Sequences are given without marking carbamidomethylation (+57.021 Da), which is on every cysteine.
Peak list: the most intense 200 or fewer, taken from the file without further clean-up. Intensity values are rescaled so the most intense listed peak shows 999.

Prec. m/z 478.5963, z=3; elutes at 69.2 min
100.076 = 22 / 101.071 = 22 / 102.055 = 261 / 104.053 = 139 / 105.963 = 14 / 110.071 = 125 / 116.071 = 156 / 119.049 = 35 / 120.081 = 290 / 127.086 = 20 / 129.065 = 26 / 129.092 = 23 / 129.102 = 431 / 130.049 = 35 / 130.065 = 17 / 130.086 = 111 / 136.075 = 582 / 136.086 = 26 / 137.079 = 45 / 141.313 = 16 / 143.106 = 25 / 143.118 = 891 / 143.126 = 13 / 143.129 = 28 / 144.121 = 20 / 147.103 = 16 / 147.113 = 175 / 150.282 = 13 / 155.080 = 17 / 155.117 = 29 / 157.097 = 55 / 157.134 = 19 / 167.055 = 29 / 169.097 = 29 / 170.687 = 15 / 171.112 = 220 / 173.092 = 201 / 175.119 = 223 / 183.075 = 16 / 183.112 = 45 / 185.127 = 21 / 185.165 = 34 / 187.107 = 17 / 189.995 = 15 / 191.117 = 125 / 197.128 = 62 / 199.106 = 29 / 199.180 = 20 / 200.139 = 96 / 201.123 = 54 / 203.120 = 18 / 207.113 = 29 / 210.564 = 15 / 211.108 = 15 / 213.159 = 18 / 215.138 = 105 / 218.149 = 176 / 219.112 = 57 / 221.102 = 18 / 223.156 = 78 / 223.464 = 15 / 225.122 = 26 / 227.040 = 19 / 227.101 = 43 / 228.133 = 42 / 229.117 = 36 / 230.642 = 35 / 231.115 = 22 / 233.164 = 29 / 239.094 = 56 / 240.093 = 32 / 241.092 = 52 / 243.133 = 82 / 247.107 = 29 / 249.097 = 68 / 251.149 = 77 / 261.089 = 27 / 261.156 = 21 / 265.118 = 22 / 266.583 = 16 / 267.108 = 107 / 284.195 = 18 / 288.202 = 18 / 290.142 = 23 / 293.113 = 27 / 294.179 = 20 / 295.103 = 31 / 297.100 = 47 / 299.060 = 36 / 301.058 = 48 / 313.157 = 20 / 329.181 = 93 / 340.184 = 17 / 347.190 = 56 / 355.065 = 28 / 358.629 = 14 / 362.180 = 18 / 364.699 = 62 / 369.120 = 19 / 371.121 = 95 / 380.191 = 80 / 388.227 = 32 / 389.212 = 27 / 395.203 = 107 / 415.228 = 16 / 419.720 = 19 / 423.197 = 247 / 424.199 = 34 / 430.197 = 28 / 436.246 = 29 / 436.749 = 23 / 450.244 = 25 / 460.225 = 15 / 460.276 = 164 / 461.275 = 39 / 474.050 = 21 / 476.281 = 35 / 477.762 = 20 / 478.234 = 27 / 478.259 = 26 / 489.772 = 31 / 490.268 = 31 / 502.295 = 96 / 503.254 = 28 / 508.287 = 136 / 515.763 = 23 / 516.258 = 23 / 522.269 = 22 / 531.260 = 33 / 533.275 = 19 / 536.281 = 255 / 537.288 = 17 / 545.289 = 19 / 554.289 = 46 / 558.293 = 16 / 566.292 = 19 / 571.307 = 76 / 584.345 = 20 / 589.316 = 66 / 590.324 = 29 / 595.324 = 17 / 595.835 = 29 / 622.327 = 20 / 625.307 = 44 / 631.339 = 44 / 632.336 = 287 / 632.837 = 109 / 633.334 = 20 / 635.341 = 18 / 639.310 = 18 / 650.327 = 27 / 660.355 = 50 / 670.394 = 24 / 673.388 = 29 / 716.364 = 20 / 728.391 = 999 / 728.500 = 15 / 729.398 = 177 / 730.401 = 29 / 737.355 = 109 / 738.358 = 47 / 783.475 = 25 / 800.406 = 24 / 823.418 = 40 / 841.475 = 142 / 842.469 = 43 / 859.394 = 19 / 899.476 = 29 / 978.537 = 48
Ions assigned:
175.119  y1 +R
290.142  y2 +D
389.212  y3 +V
502.295  y4 +L
631.339  y5 +E
728.391  y6 +P
364.699  y6++
841.475  y7 +I
978.537  y8 +H
489.772  y8++
554.289  y9++ +E
632.336  y11++ +GV
171.112  b2 +AV
228.133  b3 +G
545.289  y9-H2O++
143.118  a2
200.139  a3
340.184  int(IPE)
362.180  int(EHI-H2O)
380.191  int(EHI)
423.197  int(GVEH)
102.055  Imm-E
110.071  Imm-H
144.121  a2 M+1
424.199  int(GVEH) M+1
632.837  y11++ M+1
633.334  y11++ M+2
729.398  y6 M+1
730.401  y6 M+2
First choice: AVGVEHIPELVDR
Confidence: confident
Modified residues: none | Molecular formula: C63H104N18O20 | Precursor error: -0.2 ppm | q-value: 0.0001 | Organism: Marchantia polymorpha | Neutral mass: 1432.767 Da

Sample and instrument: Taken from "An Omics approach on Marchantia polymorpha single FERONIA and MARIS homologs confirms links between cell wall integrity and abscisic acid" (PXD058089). The sample was obtained from Marchantia polymorpha. Sample conditions: run type: fraction series; material: thallus with rhizoids; pooled conditions: Tak-1, Tak-2, Mpfer-1, Mpmri-1; extract: strong cation exchange fractionation; fraction: SCX fraction 8. For digestion, trypsin was used. Fragmentation: HCD; instrument: Q Exactive Plus.